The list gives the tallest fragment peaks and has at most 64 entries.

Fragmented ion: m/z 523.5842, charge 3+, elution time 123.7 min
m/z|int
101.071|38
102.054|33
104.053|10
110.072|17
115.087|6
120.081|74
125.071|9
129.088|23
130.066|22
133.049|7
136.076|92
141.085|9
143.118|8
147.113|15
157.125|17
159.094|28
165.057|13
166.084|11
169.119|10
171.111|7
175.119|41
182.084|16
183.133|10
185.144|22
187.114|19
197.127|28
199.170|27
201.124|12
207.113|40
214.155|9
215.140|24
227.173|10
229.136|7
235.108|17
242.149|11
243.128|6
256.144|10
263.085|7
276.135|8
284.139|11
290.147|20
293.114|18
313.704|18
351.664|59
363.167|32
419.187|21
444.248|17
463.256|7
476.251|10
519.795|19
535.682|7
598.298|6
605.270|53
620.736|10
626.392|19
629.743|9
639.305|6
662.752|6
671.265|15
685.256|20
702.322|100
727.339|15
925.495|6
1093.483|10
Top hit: SFQIYEVPWEDR (99%)
Modifications: none | Theoretical neutral mass: 1567.7307 Da | Mass error: +0.0 ppm | From protein: Cystatin-SA (CST2, P09228) | Location: 119-130 | Taxon: Homo sapiens | Neutral mass: 1567.731 Da | Order not fixed by the main ion series: S1-F2, Y5-V7
Fragment ions:
imm Q	101.07
imm E	102.05
imm F	120.08
imm Y	136.08
imm W	159.09
y1	175.12
a2	207.11
QI-CO internal	214.16
b2	235.11
QI internal	242.15
PW-CO internal	256.14
FQ internal	276.14
PW internal	284.14
y2	290.15
YE internal	293.11
y5++	351.66
b3	363.17
y3	419.19
b4	476.25
y4	605.27
y5	702.32

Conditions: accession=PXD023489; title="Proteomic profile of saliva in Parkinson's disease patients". The sample under study is from Homo sapiens. Conditions of this sample: material: saliva. Proteolytic enzyme: trypsin. Measured on Q Exactive.